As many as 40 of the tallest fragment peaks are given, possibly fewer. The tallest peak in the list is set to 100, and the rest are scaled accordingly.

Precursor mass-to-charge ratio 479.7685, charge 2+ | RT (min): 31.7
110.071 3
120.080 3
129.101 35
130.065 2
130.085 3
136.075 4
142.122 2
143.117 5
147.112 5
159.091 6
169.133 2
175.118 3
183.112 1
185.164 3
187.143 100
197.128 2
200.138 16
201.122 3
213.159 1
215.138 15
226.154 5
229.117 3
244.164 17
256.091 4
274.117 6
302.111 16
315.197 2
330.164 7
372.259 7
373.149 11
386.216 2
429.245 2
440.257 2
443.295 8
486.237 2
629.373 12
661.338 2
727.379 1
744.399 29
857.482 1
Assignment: TLDWAKPK
Chance of being right: 0.99
PTMs: none
Molecular formula: C45H71N11O12
Monoisotopic mass: 957.5284 Da
Mass error: -6.2 ppm
Neutral mass: 957.522 Da
Peak identities:
* 129.101 = y1-18
* 130.085 = y1-17
* 147.112 = y1
* 159.091 = imm(W)
* 187.143 = a2
* 197.128 = b2-18
* 200.138 = internal AK
* 201.122 = internal LD-28
* 215.138 = b2
* 226.154 = y2-18
* 229.117 = internal LD
* 244.164 = y2
* 274.117 = internal DW-28
* 302.111 = internal DW
* 330.164 = b3
* 372.259 = y3
* 373.149 = internal DWA
* 386.216 = internal WAK
* 429.245 = y7^2+
* 443.295 = y4
* 629.373 = y5
* 727.379 = y6-17
* 744.399 = y6
* 857.482 = y7

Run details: The sample derives from Homo sapiens. Proteins were digested with trypsin. Setup: Orbitrap Exploris 480, HCD.